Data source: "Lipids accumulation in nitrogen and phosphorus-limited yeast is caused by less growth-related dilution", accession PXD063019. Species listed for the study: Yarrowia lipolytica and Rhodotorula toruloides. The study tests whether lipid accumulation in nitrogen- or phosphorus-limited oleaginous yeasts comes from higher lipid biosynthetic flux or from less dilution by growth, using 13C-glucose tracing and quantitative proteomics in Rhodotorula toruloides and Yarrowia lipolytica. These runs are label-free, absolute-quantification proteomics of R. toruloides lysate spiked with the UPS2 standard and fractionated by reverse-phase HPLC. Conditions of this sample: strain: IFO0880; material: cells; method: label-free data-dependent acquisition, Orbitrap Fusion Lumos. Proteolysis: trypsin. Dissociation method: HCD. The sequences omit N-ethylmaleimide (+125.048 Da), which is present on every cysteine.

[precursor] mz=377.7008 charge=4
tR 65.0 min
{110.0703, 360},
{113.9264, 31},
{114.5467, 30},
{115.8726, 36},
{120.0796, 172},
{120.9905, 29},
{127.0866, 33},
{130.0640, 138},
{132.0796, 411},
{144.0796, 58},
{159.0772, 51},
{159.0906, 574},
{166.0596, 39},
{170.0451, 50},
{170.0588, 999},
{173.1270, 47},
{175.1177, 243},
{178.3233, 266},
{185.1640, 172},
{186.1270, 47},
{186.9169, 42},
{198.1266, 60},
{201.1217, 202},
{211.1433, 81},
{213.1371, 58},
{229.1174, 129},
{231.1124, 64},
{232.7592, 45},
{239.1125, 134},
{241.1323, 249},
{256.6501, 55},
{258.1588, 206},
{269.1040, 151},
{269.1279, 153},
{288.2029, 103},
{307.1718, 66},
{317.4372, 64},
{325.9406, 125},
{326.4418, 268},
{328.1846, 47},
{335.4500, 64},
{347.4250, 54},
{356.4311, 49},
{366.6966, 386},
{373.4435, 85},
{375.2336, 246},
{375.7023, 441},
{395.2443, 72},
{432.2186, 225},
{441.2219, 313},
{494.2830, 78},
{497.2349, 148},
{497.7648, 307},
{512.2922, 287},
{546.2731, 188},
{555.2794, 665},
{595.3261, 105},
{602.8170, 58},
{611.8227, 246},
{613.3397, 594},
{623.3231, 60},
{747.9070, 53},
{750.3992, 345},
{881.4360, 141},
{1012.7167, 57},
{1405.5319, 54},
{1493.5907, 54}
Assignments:
m/z 175.1177: y1 +R
m/z 288.2029: y2 +I
m/z 375.2336: y3 +S
m/z 512.2922: y4 +H
m/z 256.6501: y4++
m/z 613.3397: y5 +T
m/z 307.1718: y5++
m/z 750.3992: y6 +H
m/z 375.7023: y6++
m/z 881.4360: y7 +M
m/z 441.2219: y7++
m/z 497.7648: y8++ +L
m/z 555.2794: y9++ +D
m/z 611.8227: y10++ +L
m/z 494.2830: y4-H2O
m/z 595.3261: y5-H2O
m/z 366.6966: y6-H2O++
m/z 432.2186: y7-H2O++
m/z 546.2731: y9-H2O++
m/z 602.8170: y10-H2O++
m/z 258.1588: a2
m/z 373.4435: parent-NH3++++
m/z 173.1270: int. SI-CO
m/z 201.1217: int. SI
m/z 229.1174: int. LD
m/z 239.1125: int. HT
m/z 269.1040: int. MH
m/z 328.1846: int. VLD
m/z 110.0703: imm H
m/z 159.0906: imm W
Peptide candidates:
1) WVLDLMHTHSIR: 99%
Modified residues: none; Error: -1.6 ppm; Backbone bonds with an ion: 10 of 11; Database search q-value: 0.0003; Protein: Uncharacterized protein (FGENESH: predicted gene_10.252, A0A0K3CIR1); Location: 298-309; Protein's organism: Rhodotorula toruloides; Measured neutral mass: 1506.774 Da